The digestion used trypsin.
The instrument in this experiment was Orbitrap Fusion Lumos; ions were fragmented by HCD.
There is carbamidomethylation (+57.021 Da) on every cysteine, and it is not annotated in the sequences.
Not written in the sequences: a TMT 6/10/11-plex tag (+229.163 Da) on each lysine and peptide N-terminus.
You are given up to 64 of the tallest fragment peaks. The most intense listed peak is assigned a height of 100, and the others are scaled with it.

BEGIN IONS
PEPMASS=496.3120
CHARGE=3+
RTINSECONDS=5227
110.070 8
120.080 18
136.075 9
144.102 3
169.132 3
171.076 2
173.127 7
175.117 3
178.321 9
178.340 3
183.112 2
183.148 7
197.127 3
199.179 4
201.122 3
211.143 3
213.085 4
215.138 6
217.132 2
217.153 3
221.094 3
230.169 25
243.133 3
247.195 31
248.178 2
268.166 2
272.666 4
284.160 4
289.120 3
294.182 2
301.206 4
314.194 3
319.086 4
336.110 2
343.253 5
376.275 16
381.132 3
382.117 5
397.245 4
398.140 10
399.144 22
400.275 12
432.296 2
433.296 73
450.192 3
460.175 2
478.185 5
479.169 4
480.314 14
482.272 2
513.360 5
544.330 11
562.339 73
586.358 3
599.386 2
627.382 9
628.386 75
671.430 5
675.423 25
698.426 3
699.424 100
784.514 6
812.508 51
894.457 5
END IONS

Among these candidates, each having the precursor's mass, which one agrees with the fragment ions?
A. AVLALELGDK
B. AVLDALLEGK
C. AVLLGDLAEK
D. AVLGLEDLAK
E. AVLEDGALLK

AVLDALLEGK, listed as B.

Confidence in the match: 99%
Matched peaks: 376.275 (y1), 433.296 (y2), 217.153 (y2^2+), 562.339 (y3), 675.423 (y4), 544.330 (y8^2+), 301.206 (b1), 400.275 (b2), 513.360 (b3), 628.386 (b4), 699.424 (b5), 812.508 (b6), 272.666 (y3-H2O^2+), 671.430 (a5), 784.514 (a6), 215.138 (LE-CO internal), 243.133 (LE internal), 230.169 (intact tag)